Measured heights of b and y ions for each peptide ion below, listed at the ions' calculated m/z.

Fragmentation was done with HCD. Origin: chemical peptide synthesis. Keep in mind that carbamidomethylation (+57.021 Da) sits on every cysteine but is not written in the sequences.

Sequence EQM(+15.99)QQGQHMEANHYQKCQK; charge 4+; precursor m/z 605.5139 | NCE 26
258.108 5 b2+
427.713 5 y6++
525.238 11 y12+++
567.924 3 y13+++
586.931 100 y14+++
629.618 45 y15+++
653.304 3 y10++
672.304 38 y16+++
691.356 3 y5+
715.628 8 b17+++
718.824 8 y11++
721.316 62 y17+++
787.354 8 y12++
879.894 2 y14++

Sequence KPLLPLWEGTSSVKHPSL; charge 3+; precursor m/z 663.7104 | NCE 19
110.071 7 imm. H
132.102 3 y1+
219.134 3 y2+
226.155 11 b2+
316.187 100 y3+
384.224 6 y7++
427.740 14 y8++
452.323 31 b4+
453.246 7 y4+
478.264 7 y9++
489.295 7 b8++
506.775 16 y10++
517.805 10 b9++
568.329 10 b10++
571.296 15 y11++
581.341 12 y5+
662.460 10 b6+
680.409 13 y6+
704.895 7 b13++
767.441 21 y7+
768.943 7 b14++
769.404 54 y14++
837.472 56 b15++
848.539 8 b7+
854.473 20 y8+
882.488 35 y16++
931.015 68 y17++
1012.542 19 y10+
1135.651 6 b10+

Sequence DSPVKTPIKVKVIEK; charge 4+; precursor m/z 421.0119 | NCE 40
147.113 100 y1+
203.066 22 b2+
276.155 18 y2+
351.906 4 y9+++
389.239 18 y3+
422.287 12 y7++
428.287 6 y11+++
478.829 5 y8++
488.308 20 y4+
493.660 4 y13+++
527.355 26 y9++
533.319 3 b10++
616.403 20 y5+
691.461 4 y12++
715.471 18 y6+
843.566 17 y7+
1053.703 8 y9+

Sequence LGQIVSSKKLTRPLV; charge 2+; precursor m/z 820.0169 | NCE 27
299.171 87 b3+
412.255 37 b4+
484.324 17 y4+
511.324 16 b5+
585.372 35 y5+
614.393 28 y11++
656.409 64 b12++
670.935 37 y12++
698.456 49 y6+
734.964 28 y13++
761.477 28 b14++
763.475 36 y14++
813.483 18 b8+
826.551 58 y7+
941.578 32 b9+
954.646 27 y8+
1041.678 39 y9+
1128.710 100 y10+
1227.778 57 y11+
1340.862 25 y12+

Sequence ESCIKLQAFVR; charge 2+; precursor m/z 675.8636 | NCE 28
175.119 69 y1+
377.113 71 b3+
492.293 19 y4+
567.826 61 y9++
611.342 65 y10++
620.352 45 y5+
733.436 91 y6+
861.531 100 y7+
974.615 18 y8+

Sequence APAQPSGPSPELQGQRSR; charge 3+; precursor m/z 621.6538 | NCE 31
169.097 7 b2+
175.119 2 y1+
240.134 5 b3+
368.193 14 b4+
422.741 2 y7++
535.789 2 y9++
627.831 4 y11++
656.342 4 y12++
699.858 6 y13++
748.384 100 y14++
793.384 1 b9+
812.414 6 y15++
847.932 15 y16++
896.458 1 y17++

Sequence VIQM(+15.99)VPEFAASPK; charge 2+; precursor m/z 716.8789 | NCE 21
147.113 4 y1+
213.160 10 b2+
244.166 7 y2+
331.198 6 y3+
341.218 17 b3+
423.721 4 y8++
473.256 3 y9++
473.272 3 y5+
488.254 21 b4+
587.322 44 b5+
610.803 96 y11++
620.340 3 y6+
667.345 11 y12++
749.383 6 y7+
846.436 100 y8+
945.504 21 y9+
1031.523 2 b9+
1092.539 25 y10+
1102.560 4 b10+
1189.592 4 b11+
1220.598 14 y11+

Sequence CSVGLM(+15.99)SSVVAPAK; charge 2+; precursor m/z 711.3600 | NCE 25
147.113 6 y1+
218.150 2 y2+
248.070 28 b2+
315.203 71 y3+
347.138 26 b3+
386.240 44 y4+
404.160 14 b4+
485.308 10 y5+
509.784 4 y10++
517.244 5 b5+
538.294 5 y11++
584.377 6 y6+
587.829 38 y12++
631.345 5 y13++
664.279 5 b6+
671.409 11 y7+
751.311 1 b7+
758.441 34 y8+
905.476 50 y9+
937.412 4 b9+
1018.560 17 y10+
1036.480 9 b10+
1075.582 100 y11+
1107.517 10 b11+
1174.650 23 y12+
1261.682 2 y13+
1275.607 1 b13+

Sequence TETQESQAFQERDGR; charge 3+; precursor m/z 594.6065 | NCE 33
175.119 3 y1+
231.098 31 b2+
232.140 32 y2+
252.138 2 y4++
316.659 1 y5++
332.145 3 b3+
347.167 3 y3+
380.688 2 y6++
454.223 5 y7++
460.204 1 b4+
489.741 11 y8++
503.268 3 y4+
553.771 8 y9++
597.286 48 y10++
661.808 55 y11++
718.326 4 b12++
725.837 36 y12++
760.370 3 y6+
776.361 100 y13++
840.882 6 y14++
978.475 1 y8+

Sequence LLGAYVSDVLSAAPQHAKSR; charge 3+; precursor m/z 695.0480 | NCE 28
175.119 2 y1+
227.175 32 b2+
262.151 3 y2+
284.197 21 b3+
355.234 9 b4+
390.246 2 y3+
412.230 4 y7++
447.749 2 y8++
461.283 3 y4+
483.267 2 y9++
518.297 4 b5+
526.783 5 y10++
583.325 7 y11++
598.342 2 y5+
617.366 2 b6+
632.860 7 y12++
690.373 8 y13++
726.401 1 y6+
733.889 40 y14++
783.423 32 y15++
819.425 1 b8+
823.453 21 y7+
864.955 37 y16++
894.490 10 y8+
900.474 10 y17++
918.493 1 b9+
928.984 100 y18++
965.528 5 y9+
985.526 10 y19++
1052.560 9 y10+
1165.644 6 y11+
1264.712 1 y12+
1379.739 1 y13+
1466.771 2 y14+

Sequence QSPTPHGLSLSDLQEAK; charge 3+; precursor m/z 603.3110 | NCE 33
147.113 18 y1+
216.098 24 b2+
218.150 34 y2+
294.671 1 y5++
347.193 20 y3+
475.251 30 y4+
588.335 49 y5+
649.341 35 y12++
667.341 2 b13++
697.867 54 y13++
703.362 42 y6+
748.391 7 y14++
790.394 100 y7+
796.918 30 y15++
840.434 9 y16++
903.478 28 y8+
990.510 48 y9+
1103.594 11 y10+
1160.616 42 y11+
1297.675 6 y12+
1394.727 4 y13+

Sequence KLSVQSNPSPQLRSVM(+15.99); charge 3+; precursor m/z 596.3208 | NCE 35
166.053 78 y1+
242.186 9 b2+
265.122 7 y2+
278.676 5 b5++
423.729 33 y7++
428.287 10 b4+
556.345 9 b5+
621.339 11 y5+
643.377 8 b6+
749.397 12 y6+
757.420 57 b7+
846.450 100 y7+
933.482 5 y8+
941.505 7 b9+
1030.535 5 y9+

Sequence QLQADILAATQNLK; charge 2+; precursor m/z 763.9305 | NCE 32
147.113 12 y1+
242.150 45 b2+
260.197 10 y2+
370.208 32 b3+
374.240 24 y3+
441.246 5 b4+
502.298 19 y4+
556.273 9 b5+
603.346 49 y5+
669.357 5 b6+
674.383 58 y6+
745.420 99 y7+
782.441 3 b7+
858.504 100 y8+
924.515 2 b9+
971.588 39 y9+
1086.615 42 y10+
1157.652 53 y11+
1267.664 5 b12+
1285.711 32 y12+